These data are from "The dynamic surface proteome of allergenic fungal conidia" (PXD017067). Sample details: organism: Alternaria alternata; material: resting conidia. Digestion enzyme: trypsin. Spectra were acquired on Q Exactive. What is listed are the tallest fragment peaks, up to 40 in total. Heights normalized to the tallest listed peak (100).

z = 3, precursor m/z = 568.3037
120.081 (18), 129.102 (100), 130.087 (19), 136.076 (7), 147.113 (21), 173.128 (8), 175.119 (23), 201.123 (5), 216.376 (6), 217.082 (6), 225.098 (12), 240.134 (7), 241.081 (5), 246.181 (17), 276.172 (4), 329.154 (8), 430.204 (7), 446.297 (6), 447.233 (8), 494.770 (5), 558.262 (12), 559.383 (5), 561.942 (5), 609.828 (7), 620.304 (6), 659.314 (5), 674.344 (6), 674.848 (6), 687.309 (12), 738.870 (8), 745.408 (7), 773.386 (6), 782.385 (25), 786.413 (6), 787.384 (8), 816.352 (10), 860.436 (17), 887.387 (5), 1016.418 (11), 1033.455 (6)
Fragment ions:
ion	m/z
y1	147.113
y2	246.181
y4	446.297
y5	559.383
b3	329.154
b4	430.204
b5	558.262
b6	687.309
b7	816.352
b8	887.387
b9	1016.418
y1-H2O	129.102
y1-NH3	130.087
b11-H2O++	620.304
a6	659.314
Top hit: RGDTQEEAEKISIVK
ID confidence: 0.99
Mods: none; Formula: C71H123N21O27; Precursor mass error: -0.3 ppm; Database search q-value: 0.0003